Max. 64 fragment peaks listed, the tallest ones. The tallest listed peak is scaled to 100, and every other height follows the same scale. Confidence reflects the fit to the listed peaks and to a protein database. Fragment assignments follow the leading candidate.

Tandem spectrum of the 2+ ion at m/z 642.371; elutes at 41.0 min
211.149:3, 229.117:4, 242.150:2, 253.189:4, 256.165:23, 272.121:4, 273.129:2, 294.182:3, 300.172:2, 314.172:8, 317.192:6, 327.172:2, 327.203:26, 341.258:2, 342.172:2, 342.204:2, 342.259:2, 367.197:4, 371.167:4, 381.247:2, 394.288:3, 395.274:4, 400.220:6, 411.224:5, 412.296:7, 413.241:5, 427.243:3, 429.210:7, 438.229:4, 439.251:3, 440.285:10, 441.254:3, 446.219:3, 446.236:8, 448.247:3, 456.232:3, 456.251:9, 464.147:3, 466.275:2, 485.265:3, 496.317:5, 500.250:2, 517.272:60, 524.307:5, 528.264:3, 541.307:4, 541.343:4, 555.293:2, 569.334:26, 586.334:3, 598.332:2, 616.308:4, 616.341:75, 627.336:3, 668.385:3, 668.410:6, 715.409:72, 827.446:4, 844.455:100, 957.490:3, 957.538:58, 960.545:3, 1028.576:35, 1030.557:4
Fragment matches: 317.192 = y3+ +AAR, 446.236 = y4+ +E, 517.272 = y5+ +A, 616.341 = y6+ +V, 715.409 = y7+ +V, 844.455 = y8+ +E, 957.538 = y9+ +L, 1028.576 = y10+ +A, 256.165 = b3+ +AAL, 327.203 = b4+ +A, 440.285 = b5+ +L, 569.334 = b6+ +E, 300.172 = y3-NH3+, 429.210 = y4-NH3+, 500.250 = y5-NH3+, 598.332 = y6-H2O+, 412.296 = a5+, 229.117 = internal EV, 314.172 = internal ALE, 342.204 = internal LEV, 413.241 = internal ALEV
Matches: {"AALALEVVAEAAR": "very high, 99%"}
Formula: C56H98N16O18; Calculated mass: 1282.7245 Da; Explained intensity: 78%; Bond coverage: 8 of 12; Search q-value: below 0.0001; Protein match: Transcriptional regulator TipR (tipR, A0A0H3C6G9); Location: 114-126; Species: Caulobacter vibrioides; Precursor neutral mass: 1282.727 Da; Residues whose order the peaks leave open: A1-L3, A11-R13

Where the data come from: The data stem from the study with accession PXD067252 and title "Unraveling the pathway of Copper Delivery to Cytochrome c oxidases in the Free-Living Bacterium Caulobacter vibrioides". Organism of origin: Caulobacter vibrioides NA1000. Conditions of this sample: strain: NA1000; material: whole cells. Proteins were digested with trypsin. Measured on timsTOF Pro.